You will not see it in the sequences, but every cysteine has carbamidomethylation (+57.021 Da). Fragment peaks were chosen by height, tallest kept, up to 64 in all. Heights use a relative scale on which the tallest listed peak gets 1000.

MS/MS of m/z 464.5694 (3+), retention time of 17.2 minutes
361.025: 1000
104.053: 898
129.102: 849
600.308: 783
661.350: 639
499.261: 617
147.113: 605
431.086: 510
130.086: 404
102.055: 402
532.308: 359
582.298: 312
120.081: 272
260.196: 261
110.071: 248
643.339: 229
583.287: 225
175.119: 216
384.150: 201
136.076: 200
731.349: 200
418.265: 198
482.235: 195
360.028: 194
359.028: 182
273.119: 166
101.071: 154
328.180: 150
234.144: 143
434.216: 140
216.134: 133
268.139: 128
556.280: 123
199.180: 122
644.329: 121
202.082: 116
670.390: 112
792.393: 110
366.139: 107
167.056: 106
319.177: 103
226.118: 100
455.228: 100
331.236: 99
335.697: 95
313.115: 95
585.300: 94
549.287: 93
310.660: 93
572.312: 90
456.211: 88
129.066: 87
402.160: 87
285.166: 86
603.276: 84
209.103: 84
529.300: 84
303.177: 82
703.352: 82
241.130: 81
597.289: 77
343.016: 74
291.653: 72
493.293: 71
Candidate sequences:
1) QRVDTMENSAIK, near certain, 99%
Modified residues: none
Elemental formula: C56H98N18O21S
Calculated mass: 1390.6875 Da
Intensity explained: 60%
Cleavages seen: 9 of 11
Protein's organism: Homo sapiens
Peak identities: y1+ +K = 147.113, y2+ +I = 260.196, y3+ +A = 331.236, y4+ +S = 418.265, y5+ +N = 532.308, y6+ +E = 661.350, y7+ +M = 792.393, b2+ +QR = 285.166, b4+ +VD = 499.261, b5+ +T = 600.308, b6+ +M = 731.349, y1-H2O+ = 129.102, y1-NH3+ = 130.086, y6-H2O+ = 643.339, y6-NH3+ = 644.329, b2-NH3+ = 268.139, b4-NH3+ = 482.235, b4-H2O++ = 241.130, b5-H2O+ = 582.298, b5-NH3+ = 583.287, b5-H2O++ = 291.653, a1+ = 101.071, a5+ = 572.312, a6+ = 703.352, int NS = 202.082, int NSA = 273.119, int ENSA = 402.160, Imm-E = 102.055, Imm-M = 104.053

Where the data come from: Sample source (organism): Homo sapiens. Sample details: material: ejaculated spermatozoa. The peptides come from proteins digested with trypsin. Fragmentation: HCD.